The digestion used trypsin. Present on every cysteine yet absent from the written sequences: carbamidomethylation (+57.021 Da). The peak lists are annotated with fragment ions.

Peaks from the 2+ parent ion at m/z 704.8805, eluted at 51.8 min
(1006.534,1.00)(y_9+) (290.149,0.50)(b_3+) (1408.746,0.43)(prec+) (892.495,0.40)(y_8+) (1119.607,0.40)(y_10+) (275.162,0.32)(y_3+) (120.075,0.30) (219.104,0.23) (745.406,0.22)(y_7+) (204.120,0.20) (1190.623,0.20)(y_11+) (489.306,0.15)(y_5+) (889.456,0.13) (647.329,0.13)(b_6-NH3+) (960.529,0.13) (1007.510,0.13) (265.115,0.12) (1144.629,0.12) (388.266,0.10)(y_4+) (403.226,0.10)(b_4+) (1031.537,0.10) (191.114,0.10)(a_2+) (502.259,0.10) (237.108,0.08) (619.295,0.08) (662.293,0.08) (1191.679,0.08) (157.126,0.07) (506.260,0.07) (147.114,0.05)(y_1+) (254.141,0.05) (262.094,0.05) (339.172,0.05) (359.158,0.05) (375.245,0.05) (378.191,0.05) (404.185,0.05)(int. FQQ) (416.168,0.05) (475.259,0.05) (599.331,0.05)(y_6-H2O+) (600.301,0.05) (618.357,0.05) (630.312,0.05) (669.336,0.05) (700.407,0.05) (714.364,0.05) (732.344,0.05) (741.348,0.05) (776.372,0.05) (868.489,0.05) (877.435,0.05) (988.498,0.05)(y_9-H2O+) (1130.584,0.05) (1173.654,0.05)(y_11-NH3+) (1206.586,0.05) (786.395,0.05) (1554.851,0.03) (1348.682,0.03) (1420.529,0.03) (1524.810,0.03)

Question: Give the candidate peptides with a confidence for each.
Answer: AFALNFQQTIAGK
Probability: 0.99